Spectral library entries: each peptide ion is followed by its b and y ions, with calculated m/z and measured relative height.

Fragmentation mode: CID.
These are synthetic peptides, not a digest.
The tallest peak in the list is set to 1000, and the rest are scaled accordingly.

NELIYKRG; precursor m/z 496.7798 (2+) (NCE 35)
(232.140, 70) <y2>,
(244.093, 460) <b2>,
(318.695, 30) <y5^2>,
(357.177, 790) <b3>,
(360.235, 170) <y3>,
(375.237, 700) <y6^2>,
(439.758, 200) <y7^2>,
(459.264, 80) <b7^2>,
(470.261, 200) <b4>,
(523.299, 1000) <y4>,
(633.324, 20) <b5>,
(636.383, 970) <y5>,
(749.467, 710) <y6>

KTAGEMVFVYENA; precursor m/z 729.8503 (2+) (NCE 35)
(301.187, 10) <b3>,
(333.140, 70) <y3>,
(359.184, 20) <b7^2>,
(482.252, 10) <b9^2>,
(487.251, 80) <b5>,
(496.204, 420) <y4>,
(563.784, 40) <b10^2>,
(595.272, 140) <y5>,
(618.292, 90) <b6>,
(628.305, 160) <b11^2>,
(685.326, 760) <b12^2>,
(717.360, 470) <b7>,
(742.341, 180) <y6>,
(841.409, 60) <y7>,
(864.428, 250) <b8>,
(963.497, 1000) <b9>,
(972.450, 50) <y8>,
(1126.560, 290) <b10>,
(1158.514, 20) <y10>,
(1255.603, 270) <b11>,
(1330.598, 10) <y12>

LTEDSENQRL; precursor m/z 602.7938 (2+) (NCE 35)
(215.139, 250) <b2>,
(288.203, 250) <y2>,
(330.177, 20) <y5^2>,
(344.182, 40) <b3>,
(373.693, 30) <y6^2>,
(416.262, 330) <y3>,
(431.207, 10) <y7^2>,
(459.209, 280) <b4>,
(495.728, 510) <y8^2>,
(530.305, 550) <y4>,
(537.247, 1000) <b9^2>,
(546.241, 530) <b5>,
(659.347, 340) <y5>,
(675.283, 100) <b6>,
(746.379, 540) <y6>,
(789.326, 70) <b7>,
(861.406, 710) <y7>,
(917.385, 110) <b8>,
(990.449, 990) <y8>,
(1073.486, 20) <b9>,
(1091.496, 70) <y9>